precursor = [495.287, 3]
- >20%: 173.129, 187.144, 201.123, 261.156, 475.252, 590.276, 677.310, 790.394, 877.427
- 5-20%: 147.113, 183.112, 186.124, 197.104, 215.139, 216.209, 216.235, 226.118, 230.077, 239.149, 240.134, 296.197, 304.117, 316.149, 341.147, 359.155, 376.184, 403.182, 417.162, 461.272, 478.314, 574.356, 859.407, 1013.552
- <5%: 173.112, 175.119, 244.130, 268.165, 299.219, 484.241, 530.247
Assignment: TLQKPENVISVQK
Confidence in the match: 90%
Other candidates: -
Modifications: none; Molecular formula: C65H114N18O21; Cleavages seen: 4 of 12; Measured neutral mass: 1482.839 Da
Ions assigned:
147.113 y1
187.144 a2
215.139 b2
461.272 y4
574.356 y5
Probable second peptide in the scan: ISISDVDNK, charge 2, m/z 495.76; its peaks: b2 201.123, y2 261.156, y3 376.184, y4 475.252, y5 590.276, y6 677.310, y7 790.394, y8 877.427

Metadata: Sampled organism(s): Bos taurus. The sample: material: anterior pituitary; time: 21 weeks of age. The protease here was trypsin. Peptides were fragmented with HCD and the spectra were recorded on Q Exactive HF.